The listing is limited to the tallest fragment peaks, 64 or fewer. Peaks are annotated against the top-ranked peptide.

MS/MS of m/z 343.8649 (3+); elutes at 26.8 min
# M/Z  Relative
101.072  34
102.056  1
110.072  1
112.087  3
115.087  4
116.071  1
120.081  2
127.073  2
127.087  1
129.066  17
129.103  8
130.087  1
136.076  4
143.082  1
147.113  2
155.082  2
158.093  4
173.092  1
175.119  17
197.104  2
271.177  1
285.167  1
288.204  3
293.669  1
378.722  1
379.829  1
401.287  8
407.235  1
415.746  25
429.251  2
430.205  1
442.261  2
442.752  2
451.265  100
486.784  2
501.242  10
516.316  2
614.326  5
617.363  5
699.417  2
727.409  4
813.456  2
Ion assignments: 101.072 -> a2, 112.087 -> immonium R-NH3, 115.087 -> int AA-CO, 129.066 -> b2, 143.082 -> int AA, 158.093 -> y1-NH3, 175.119 -> y1, 271.177 -> y2-NH3, 285.167 -> int AGR, 288.204 -> y2, 378.722 -> y6-NH3++, 401.287 -> y3, 407.235 -> y7-NH3++, 415.746 -> y7++, 430.205 -> int GRTD, 442.261 -> y8-H2O++, 442.752 -> y8-NH3++, 451.265 -> y8++, 486.784 -> y9++, 516.316 -> y4, 617.363 -> y5, 813.456 -> y7-NH3
Top hit: GAAGRTDLLR
Probability: 99%
Modified residues: none
Precursor mass error: +0.2 ppm
Share of listed intensity explained: 81%
Cleavages seen: 8 of 9
Organism: Homo sapiens
Order not fixed by the main ion series: G4-R5

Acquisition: This sample is of Homo sapiens origin. Conditions of this sample: strain: K562; material: cytoplasmic fraction; extract: total protein; method: nanoLC-MS/MS Q Exactive Plus, data-dependent. Digestion enzyme: trypsin. Fragmentation by HCD.